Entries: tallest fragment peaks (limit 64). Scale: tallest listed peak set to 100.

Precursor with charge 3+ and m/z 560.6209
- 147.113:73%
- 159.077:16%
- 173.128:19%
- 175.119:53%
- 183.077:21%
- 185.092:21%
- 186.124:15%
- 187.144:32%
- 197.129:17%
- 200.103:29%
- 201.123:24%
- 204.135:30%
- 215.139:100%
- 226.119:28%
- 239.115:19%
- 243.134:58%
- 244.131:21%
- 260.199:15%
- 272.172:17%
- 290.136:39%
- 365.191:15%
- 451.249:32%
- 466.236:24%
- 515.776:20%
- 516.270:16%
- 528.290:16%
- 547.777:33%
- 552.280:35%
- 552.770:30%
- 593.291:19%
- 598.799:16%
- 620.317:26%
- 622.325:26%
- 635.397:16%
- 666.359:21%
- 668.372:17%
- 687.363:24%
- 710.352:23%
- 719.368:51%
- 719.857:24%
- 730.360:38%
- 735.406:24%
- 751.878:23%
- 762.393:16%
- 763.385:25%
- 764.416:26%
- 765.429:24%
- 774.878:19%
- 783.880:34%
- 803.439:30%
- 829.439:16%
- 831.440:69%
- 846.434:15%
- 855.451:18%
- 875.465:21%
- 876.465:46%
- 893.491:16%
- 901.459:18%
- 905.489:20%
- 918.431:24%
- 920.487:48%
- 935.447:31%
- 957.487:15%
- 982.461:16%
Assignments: y1 = 147.113, a2 = 215.139, b2 = 243.134, y2 = 260.199, y9-CH4SO 2+ = 515.776, y9 2+ = 547.777, y5 = 593.291, y6-CH4SO = 666.359, y12-CH4SO 2+ = 687.363, y12-H2O 2+ = 710.352, y12 2+ = 719.368, y6 = 730.360, y7-CH4SO = 765.429, y13-H2O 2+ = 774.878, y13 2+ = 783.880, y7 = 829.439, y8-CH4SO = 893.491, y8 = 957.487
Top candidate: IEELTHQVHADM[Oxidation]LK
Certainty: very strong, 99%
Modifications: oxidation on M12; Chemical formula: C72H118N20O24S; Precursor mass error: +3.6 ppm; Backbone bonds with an ion: 9 of 13; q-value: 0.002; Observed mass: 1678.841 Da; Residues whose order the peaks leave open: E3-T5, A10-M12

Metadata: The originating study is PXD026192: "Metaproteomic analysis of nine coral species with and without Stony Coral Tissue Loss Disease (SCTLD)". Sample conditions: organism: Pseudodiploria clivosa; material: coral nubbin (tissue with skeleton). Enzyme used for proteolysis: trypsin. These spectra were measured on Orbitrap Fusion Lumos.